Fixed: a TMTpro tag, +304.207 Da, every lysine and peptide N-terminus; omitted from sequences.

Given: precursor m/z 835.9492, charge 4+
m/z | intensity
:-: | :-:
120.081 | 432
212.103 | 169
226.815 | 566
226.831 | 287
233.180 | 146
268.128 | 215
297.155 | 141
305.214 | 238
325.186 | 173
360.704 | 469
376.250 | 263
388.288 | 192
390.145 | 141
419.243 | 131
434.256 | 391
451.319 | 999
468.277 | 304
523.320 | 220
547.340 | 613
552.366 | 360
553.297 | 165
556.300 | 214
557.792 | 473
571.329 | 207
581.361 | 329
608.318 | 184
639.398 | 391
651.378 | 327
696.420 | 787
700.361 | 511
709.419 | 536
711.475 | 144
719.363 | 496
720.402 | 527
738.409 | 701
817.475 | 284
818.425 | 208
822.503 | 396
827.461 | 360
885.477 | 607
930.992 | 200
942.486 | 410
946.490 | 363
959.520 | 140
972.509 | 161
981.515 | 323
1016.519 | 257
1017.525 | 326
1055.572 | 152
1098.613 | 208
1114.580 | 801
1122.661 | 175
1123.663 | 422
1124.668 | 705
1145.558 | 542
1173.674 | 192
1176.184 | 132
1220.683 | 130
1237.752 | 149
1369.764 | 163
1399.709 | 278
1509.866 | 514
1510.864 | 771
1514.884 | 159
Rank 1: AFQSFMEPADKTPNLLDMGSTK
Probability: 99%
Mods: only the fixed ones
Molecular formula: C130[13C]21H241N29[15N]6O44S2
Calculated monoisotopic mass: 3339.7665 Da
Precursor mass error: +0.4 ppm
Share of listed intensity explained: 43%
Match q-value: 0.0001
Measured neutral mass: 3339.768 Da
Order not fixed by the main ion series: P8-K11, P13-L15
Fragment ions:
- immonium F, 120.081
- intact tag, 305.214
- int(PNL), 325.186
- b1, 376.250
- y1, 451.319
- b2, 523.320
- y2, 552.366
- int(PNLLD), 553.297
- y3, 639.398
- b3, 651.378
- y4, 696.420
- b4-H2O, 720.402
- b4, 738.409
- int(PADKT), 817.475
- y5, 827.461
- b5, 885.477
- b11²⁺, 930.992
- y6, 942.486
- b12-H2O²⁺, 972.509
- b12²⁺, 981.515
- b6, 1016.519
- b6 isotope, 1017.525
- y7, 1055.572
- y15²⁺, 1098.613
- b7, 1145.558

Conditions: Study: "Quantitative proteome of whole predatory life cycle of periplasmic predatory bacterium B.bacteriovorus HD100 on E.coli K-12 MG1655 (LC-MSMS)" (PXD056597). Species sampled: Bdellovibrio bacteriovorus HD100. The sample: strain: HD100 and K-12 MG1655; material: cell pellet; genotype: wild type; medium: Ca/HEPES buffer. The sample was digested using trypsin. Instrument for these spectra: Orbitrap Fusion Lumos.